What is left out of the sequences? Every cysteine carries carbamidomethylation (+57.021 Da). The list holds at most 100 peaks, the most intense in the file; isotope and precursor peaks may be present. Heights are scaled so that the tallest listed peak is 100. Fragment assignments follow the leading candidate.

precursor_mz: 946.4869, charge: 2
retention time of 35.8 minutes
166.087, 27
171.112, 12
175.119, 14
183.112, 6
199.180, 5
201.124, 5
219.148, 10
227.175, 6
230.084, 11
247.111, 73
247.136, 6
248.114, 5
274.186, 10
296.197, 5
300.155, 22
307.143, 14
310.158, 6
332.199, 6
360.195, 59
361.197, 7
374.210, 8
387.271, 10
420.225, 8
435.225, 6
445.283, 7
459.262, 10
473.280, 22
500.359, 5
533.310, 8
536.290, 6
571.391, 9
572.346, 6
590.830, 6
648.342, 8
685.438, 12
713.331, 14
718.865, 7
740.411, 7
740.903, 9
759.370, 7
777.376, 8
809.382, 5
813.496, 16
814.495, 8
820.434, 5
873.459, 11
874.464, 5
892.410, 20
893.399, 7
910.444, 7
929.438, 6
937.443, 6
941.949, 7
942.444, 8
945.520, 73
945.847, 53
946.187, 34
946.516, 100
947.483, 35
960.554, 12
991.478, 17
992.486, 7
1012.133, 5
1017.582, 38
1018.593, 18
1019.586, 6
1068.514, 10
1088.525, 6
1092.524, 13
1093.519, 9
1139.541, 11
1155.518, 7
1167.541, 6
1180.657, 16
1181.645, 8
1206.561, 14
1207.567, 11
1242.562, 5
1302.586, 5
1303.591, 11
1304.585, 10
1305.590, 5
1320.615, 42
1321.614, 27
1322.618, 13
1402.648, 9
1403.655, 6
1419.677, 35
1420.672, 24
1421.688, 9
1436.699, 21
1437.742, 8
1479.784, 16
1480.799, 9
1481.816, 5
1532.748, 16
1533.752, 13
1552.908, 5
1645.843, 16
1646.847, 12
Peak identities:
* 307.143 = y(2) +CK
* 420.225 = y(3) +L
* 533.310 = y(4) +L
* 648.342 = y(5) +D
* 777.376 = y(6) +E
* 892.410 = y(7) +D
* 991.478 = y(8) +V
* 1092.524 = y(9) +T
* 1206.561 = y(10) +N
* 1320.615 = y(11) +N
* 1419.677 = y(12) +V
* 1532.748 = y(13) +L
* 1645.843 = y(14) +I
* 247.111 = b(2) +VM[+15.9949]
* 360.195 = b(3) +I
* 473.280 = b(4) +L
* 572.346 = b(5) +V
* 759.370 = y(6)-H2O
* 1302.586 = y(11)-H2O
* 1303.591 = y(11)-NH3
* 1402.648 = y(12)-NH3
* 183.112 = b(2)-CH4SO
* 296.197 = b(3)-CH4SO
* 332.199 = a(3)
* 445.283 = a(4)
* 199.180 = int IL-CO
* 201.124 = int TV
* 227.175 = int IL
* 374.210 = int M[+15.9949]IL
* 248.114 = b(2) isotope
* 361.197 = b(3) isotope
* 992.486 = y(8) isotope
* 1093.519 = y(9) isotope
* 1207.567 = y(10) isotope
* 1304.585 = y(11)-NH3 isotope
* 1305.590 = y(11)-NH3 2nd isotope
* 1321.614 = y(11) isotope
* 1322.618 = y(11) 2nd isotope
* 1403.655 = y(12)-NH3 isotope
* 1420.672 = y(12) isotope
* 1421.688 = y(12) 2nd isotope
* 1533.752 = y(13) isotope
* 1646.847 = y(14) isotope
Rank 1: VM[+15.9949]ILVNNTVDEDLLCK 0.90
Modifications: oxidation on M2; Molecular formula: C80H138N20O28S2; Error: +8.5 ppm; Backbone bonds with an ion: 13 of 15; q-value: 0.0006

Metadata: Organism(s): Nicotiana benthamiana. The study asks how TOR kinase regulates the chloroplast ppGpp synthase RSH3. Proteomic runs in Nicotiana benthamiana leaves test proximity labelling of proteins by TurboID-LST8 against a TurboID-YFP control (with or without co-expressed RSH3-GFP, 30 min or 2 h biotin). They also map phosphosites on immunoprecipitated RSH3 N-terminal region-GFP after TOR inhibition with AZD-8055 or a mock control. Recorded for this sample: material: leaf; treatment: biotin labelling; extract: streptavidin enrichment of biotinylated proteins. Proteins were proteolysed with trypsin. Instrument: Q Exactive (fragmentation by HCD).